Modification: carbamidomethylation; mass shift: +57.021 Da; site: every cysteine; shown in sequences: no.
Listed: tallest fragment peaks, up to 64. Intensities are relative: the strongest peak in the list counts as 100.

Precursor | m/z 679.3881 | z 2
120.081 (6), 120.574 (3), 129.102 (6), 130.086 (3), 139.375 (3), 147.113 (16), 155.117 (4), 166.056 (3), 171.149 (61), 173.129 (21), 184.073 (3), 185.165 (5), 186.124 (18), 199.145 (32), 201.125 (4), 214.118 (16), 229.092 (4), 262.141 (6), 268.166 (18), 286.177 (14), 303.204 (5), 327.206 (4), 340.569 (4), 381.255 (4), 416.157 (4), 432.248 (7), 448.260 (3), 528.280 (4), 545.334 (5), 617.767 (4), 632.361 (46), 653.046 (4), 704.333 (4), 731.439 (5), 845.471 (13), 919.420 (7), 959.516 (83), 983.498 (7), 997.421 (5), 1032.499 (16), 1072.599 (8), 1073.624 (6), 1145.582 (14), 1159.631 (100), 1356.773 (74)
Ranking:
  VVSINNVSLEGVK: firm, 99%
Modified residues: none
Formula: C59H104N16O20
Precursor error: +0.3 ppm
Bonds covered: 10 of 12
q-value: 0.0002
Measured neutral mass: 1356.762 Da
Ion assignments: 147.11 [y1+], 303.20 [y3+], 432.25 [y4+], 545.33 [y5+], 632.36 [y6+], 731.44 [y7+], 845.47 [y8+], 959.52 [y9+], 1072.60 [y10+], 1159.63 [y11+], 199.15 [b2+], 286.18 [b3+], 129.10 [y1-H2O+], 130.09 [y1-NH3+], 528.28 [y10-NH3++], 268.17 [b3-H2O+], 381.26 [b4-H2O+], 171.15 [a2+], 173.13 [internal-SI-CO], 186.12 [internal-NV-CO], 201.13 [internal-SI], 214.12 [internal-NV], 229.09 [internal-NN]

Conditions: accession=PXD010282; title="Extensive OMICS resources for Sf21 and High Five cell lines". The study's record names Spodoptera frugiperda and Trichoplusia ni. Sample conditions: strain: High Five; material: cells; extract: tryptic peptides, high pH reversed-phase prefractionated; method: MaxQuant Andromeda peak list, HCD FTMS. The proteins underwent trypsin digestion. Fragment m/z values are singly charged equivalents where a charge could be assigned, and as recorded otherwise.